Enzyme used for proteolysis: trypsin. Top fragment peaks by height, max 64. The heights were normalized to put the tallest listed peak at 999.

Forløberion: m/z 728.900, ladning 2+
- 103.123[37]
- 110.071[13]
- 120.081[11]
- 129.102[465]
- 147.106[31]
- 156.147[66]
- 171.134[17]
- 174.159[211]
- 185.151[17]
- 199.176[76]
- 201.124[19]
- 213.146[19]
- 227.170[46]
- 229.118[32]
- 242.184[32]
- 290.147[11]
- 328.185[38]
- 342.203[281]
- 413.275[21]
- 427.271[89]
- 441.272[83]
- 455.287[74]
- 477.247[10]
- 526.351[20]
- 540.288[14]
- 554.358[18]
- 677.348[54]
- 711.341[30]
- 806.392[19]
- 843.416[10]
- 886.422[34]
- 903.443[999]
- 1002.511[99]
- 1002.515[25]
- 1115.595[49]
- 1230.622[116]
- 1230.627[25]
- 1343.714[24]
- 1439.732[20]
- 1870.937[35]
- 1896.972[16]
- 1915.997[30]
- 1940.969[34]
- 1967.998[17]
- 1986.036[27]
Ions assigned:
290.147  y2
540.288  y4
677.348  y5
806.392  y6
903.443  y7
1002.511  y8
1115.595  y9
1230.622  y10
1343.714  y11
342.203  b3
455.287  b4
554.358  b5
886.422  y7-NH3
201.124  int(LD-CO)
229.118  int(LD)
328.185  int(DLV)
441.272  int(LDLV)
477.247  int(PEHI)
110.071  immonium H
Best hit: ILDLVPEHIHDR
Reliability: almost certain
Other contenders: -
Modifications: none | Theoretical neutral mass: 1455.7834 Da | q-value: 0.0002 | Precursor neutral mass: 1455.785 Da